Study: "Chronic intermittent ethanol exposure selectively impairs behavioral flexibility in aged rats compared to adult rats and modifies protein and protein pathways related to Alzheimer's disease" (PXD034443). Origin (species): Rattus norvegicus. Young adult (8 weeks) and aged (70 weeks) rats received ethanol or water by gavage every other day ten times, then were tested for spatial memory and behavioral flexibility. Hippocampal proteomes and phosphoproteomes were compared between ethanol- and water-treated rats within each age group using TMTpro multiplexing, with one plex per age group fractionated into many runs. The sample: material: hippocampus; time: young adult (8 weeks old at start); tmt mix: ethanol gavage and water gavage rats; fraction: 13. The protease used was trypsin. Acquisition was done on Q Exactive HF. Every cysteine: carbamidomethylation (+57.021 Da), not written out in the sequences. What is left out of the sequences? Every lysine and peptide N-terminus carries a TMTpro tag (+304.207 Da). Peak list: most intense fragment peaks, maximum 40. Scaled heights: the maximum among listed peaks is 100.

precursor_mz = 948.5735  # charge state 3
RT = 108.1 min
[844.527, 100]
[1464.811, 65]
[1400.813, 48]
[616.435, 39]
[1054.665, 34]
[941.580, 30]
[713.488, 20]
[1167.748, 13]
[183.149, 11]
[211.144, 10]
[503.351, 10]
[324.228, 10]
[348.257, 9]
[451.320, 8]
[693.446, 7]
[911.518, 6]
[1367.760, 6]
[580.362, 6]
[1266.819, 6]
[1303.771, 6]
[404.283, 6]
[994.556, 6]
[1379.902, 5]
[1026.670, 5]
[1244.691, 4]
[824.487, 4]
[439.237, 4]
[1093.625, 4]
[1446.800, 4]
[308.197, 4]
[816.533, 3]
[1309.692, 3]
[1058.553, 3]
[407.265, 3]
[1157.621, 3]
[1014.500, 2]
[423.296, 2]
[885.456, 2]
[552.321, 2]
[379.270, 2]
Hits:
1) VVLPMPILVLPPIVM(ox)SMLEK | 0.99
Modified residues: oxidation on M15; Theoretical neutral mass: 2842.6999 Da; Bonds covered: 18 of 19; From protein: Sideroflexin-5 (Sfxn5, Q8CFD0); Position in protein: 259-278; Protein's organism: Rattus norvegicus; Observed mass: 2842.699 Da; Stretches of unproven order: P12-I13
Assignments: 451.320 y1; 580.362 y2; 693.446 y3; 824.487 y4; 911.518 y5; 1058.553 y6; 1157.621 y7; 1367.760 y9; 1464.811 y10; 404.283 b1; 503.351 b2; 616.435 b3; 713.488 b4; 844.527 b5; 941.580 b6; 1054.665 b7; 1167.748 b8; 1266.819 b9; 1379.902 b10; 994.556 y6-CH4SO; 1093.625 y7-CH4SO; 1400.813 y10-CH4SO; 1446.800 y10-H2O; 816.533 a5; 1026.670 a7; 183.149 int LP-CO; 211.144 int LP; 308.197 int LPP; 324.228 int PIL; 407.265 int VLPP; 423.296 int PILV; 439.237 int LPMP; 552.321 int PMPIL